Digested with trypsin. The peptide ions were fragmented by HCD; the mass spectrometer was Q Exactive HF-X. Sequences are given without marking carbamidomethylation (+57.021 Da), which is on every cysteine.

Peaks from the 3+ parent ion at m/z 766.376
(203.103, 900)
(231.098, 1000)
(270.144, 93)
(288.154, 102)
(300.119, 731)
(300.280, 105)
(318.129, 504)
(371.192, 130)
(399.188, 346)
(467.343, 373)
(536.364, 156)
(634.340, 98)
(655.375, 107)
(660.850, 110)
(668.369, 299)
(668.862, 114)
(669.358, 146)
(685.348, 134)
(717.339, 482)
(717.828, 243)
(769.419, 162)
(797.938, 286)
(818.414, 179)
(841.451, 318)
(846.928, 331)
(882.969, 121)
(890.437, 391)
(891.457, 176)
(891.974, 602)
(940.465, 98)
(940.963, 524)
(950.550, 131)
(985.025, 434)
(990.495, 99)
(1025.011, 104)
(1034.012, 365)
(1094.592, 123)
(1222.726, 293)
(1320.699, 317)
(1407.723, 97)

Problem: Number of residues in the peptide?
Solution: The peptide is 22 residues long.

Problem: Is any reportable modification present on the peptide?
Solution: Yes. What should be reported: a SILAC label on K17, phosphorylation on S18, a SILAC label on K21 and a SILAC label on K22.

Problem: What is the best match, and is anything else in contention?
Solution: TESVTSGPMSPEGSPSK[Label:2H(4)]S[Phospho]PSK[Label:2H(4)]K[Label:2H(4)]
Match confidence: high, 98%

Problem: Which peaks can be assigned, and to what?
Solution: [(231.098, "b2+"), (203.103, "a2+"), (300.119, "b3-H2O+"), (891.974, "y18-H3PO4++"), (940.963, "y18++"), (318.129, "b3+"), (985.025, "y20-H3PO4++"), (890.437, "y17++"), (467.343, "y4+"), (1034.012, "y20++"), (399.188, "b4-H2O+"), (846.928, "y16++"), (841.451, "y17-H3PO4++"), (1320.699, "y12+"), (1222.726, "y12-H3PO4+"), (797.938, "y16-H3PO4++"), (818.414, "y15++"), (769.419, "y15-H3PO4++"), (536.364, "y5-H3PO4+"), (950.550, "y8+"), (1094.592, "y10+"), (660.850, "y12++"), (655.375, "y13-H3PO4++"), (1025.011, "b21-H3PO4++"), (288.154, "int(SVT)"), (990.495, "y19++"), (634.340, "y5+"), (1407.723, "y13+"), (270.144, "int(SVT-H2O)")]

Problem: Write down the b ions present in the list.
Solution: b2 and b3.